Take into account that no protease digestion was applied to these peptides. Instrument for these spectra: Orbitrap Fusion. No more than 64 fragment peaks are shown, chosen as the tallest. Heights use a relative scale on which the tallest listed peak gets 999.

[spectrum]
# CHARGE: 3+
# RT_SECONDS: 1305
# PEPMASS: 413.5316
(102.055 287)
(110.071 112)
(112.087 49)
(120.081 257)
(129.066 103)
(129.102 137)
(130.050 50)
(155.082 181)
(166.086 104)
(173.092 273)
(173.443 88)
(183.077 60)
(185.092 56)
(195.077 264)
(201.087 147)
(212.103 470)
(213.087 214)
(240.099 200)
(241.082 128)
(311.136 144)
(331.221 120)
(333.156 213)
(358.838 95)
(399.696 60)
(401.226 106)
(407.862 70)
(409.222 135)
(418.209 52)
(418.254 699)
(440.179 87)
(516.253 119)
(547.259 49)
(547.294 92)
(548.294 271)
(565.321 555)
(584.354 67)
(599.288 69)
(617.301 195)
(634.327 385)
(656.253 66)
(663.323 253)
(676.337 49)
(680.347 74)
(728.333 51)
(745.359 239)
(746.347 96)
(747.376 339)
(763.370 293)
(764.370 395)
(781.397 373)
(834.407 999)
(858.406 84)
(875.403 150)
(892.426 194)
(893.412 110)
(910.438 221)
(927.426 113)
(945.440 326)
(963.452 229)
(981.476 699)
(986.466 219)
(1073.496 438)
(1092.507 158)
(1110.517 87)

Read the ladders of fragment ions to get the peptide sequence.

Since the precursor at m/z 413.5316 has charge 3+, its neutral mass is 1237.573 Da.

With water plus a proton (19.018) as the starting point, the y ladder from the C-terminus reads:
y1 166.086: +147.068 = F
y3 409.222: +243.136 = a gap, perhaps D + K, or R + S
y4 565.321: +156.099 = R
y5 680.347: +115.026 = D
y6 781.397: +101.050 = T
y7 910.438: +129.041 = E
y8 981.476: +71.038 = A
y9 1110.517: +129.041 = E
Subtracting the last y ion from MH+: 128.06 = Q

b ladder, starting at 1.007 for a proton, read from the N-terminus:
b(n) 986.466: +985.459 = a gap that this step does not resolve
b(n) 1073.496: +87.030 = S
Beyond the last b ion, up to the whole peptide (MH+, less water): 147.07 = F

From b 986.466, y 409.222 and the neutral mass: 156.10 = R

Peptide: QEAETDRRSF | calculated mass: 1237.569 Da.

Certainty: confident
What each peak is: 102.06 [Imm-E], 112.09 [Imm-R-NH3], 120.08 [Imm-F], 166.09 [y1], 173.09 [internal-EA-CO], 183.08 [internal-EA-H2O], 201.09 [internal-EA], 240.10 [b2-H2O], 241.08 [b2-NH3], 311.14 [b3-H2O], 409.22 [y3], 440.18 [b4-H2O], 548.29 [y4-NH3], 565.32 [y4], 656.25 [b6-H2O], 663.32 [y5-NH3], 680.35 [y5], 764.37 [y6-NH3], 781.40 [y6], 892.43 [y7-H2O], 893.41 [y7-NH3], 910.44 [y7], 981.48 [y8], 986.47 [b8], 1073.50 [b9], 1092.51 [y9-H2O], 1110.52 [y9]